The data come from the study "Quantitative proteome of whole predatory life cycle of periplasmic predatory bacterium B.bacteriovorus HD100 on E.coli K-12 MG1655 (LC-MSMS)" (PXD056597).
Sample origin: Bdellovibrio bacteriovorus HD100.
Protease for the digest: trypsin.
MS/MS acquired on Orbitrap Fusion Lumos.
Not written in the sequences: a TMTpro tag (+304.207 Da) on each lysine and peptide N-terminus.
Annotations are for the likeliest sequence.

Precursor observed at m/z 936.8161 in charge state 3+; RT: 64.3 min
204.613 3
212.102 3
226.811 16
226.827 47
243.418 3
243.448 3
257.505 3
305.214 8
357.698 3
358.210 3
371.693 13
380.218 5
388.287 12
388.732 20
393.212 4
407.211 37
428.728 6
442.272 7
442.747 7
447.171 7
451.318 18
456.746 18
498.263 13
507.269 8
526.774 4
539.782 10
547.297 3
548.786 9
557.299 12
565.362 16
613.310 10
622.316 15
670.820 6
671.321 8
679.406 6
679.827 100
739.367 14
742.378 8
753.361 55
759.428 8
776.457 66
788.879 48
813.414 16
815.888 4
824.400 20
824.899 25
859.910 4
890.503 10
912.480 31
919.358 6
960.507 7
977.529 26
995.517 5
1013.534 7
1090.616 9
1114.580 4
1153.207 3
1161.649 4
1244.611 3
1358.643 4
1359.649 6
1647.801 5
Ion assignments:
m/z 451.32: y1
m/z 565.36: y2
m/z 679.41: y3
m/z 776.46: y4
m/z 388.73: y4(2+)
m/z 890.50: y5
m/z 977.53: y6
m/z 1090.62: y7
m/z 1161.65: y8
m/z 442.27: b1
m/z 557.30: b2
m/z 742.38: b4
m/z 371.69: b4(2+)
m/z 813.41: b5
m/z 407.21: b5(2+)
m/z 912.48: b6
m/z 456.75: b6(2+)
m/z 1013.53: b7
m/z 507.27: b7(2+)
m/z 1114.58: b8
m/z 622.32: b9(2+)
m/z 1358.64: b10
m/z 679.83: b10(2+)
m/z 753.36: b11(2+)
m/z 788.88: b12(2+)
m/z 1647.80: b13
m/z 824.40: b13(2+)
m/z 859.91: b14(2+)
m/z 759.43: y4-NH3
m/z 380.22: y4-NH3(2+)
m/z 960.51: y6-NH3
m/z 995.52: b7-H2O
m/z 498.26: b7-H2O(2+)
m/z 548.79: b8-H2O(2+)
m/z 613.31: b9-H2O(2+)
m/z 670.82: b10-H2O(2+)
m/z 671.32: b10-NH3(2+)
m/z 815.89: b13-NH3(2+)
m/z 212.10: int NP
m/z 447.17: int TTED
m/z 305.21: intact tag
m/z 824.90: b13(2+)+i
m/z 1359.65: b10+i
Leading candidate: HDGQAVTTEDFAAAISNPNNK - secure, 99%
Formula: C108[13C]14H192N30[15N]4O41 | Theoretical neutral mass: 2807.4335 Da | Precursor error: -2.5 ppm | Bonds covered: 19 of 20 | Protein: Aminopeptidase N (pepN, Q6MK88) | Location: 409-429 | Taxon: Bdellovibrio bacteriovorus | Measured neutral mass: 2807.426 Da